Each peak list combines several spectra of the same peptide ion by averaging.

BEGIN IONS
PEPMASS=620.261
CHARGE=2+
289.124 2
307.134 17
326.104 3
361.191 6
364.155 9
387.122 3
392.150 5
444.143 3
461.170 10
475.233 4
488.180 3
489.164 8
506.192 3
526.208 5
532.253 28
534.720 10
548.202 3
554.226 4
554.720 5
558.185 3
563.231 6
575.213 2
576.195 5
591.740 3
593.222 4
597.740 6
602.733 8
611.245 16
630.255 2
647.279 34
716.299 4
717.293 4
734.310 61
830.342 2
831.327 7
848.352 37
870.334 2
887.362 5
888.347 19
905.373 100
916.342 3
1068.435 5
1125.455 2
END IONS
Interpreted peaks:
- y2, 361.19
- y3, 475.23
- y4, 532.25
- y5, 647.28
- y6, 734.31
- y7, 848.35
- y8, 905.37
- y9, 1068.44
- y9²⁺, 534.72
- y10, 1125.46
- y10²⁺, 563.23
- y11²⁺, 591.74
- b5, 392.15
- b6, 506.19
- b7, 593.22
- y5-NH3, 630.26
- y6-H2O, 716.30
- y7-H2O, 830.34
- y7-NH3, 831.33
- y8-H2O, 887.36
- y8-NH3, 888.35
- y9-NH3²⁺, 526.21
- y10-H2O²⁺, 554.23
- y10-NH3²⁺, 554.72
- b6-H2O, 488.18
- b6-NH3, 489.16
- b7-H2O, 575.21
- b7-NH3, 576.20
- a5, 364.16
- prec-H2O²⁺, 611.25
- y6-H2O M+1, 717.29
Candidate: GGGYGNSDGNWR, probability 99%
Formula: C51H70N18O19; Explained intensity: 86%; Cleavages seen: 10 of 11

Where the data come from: Sample from Zea mays. These are CID spectra.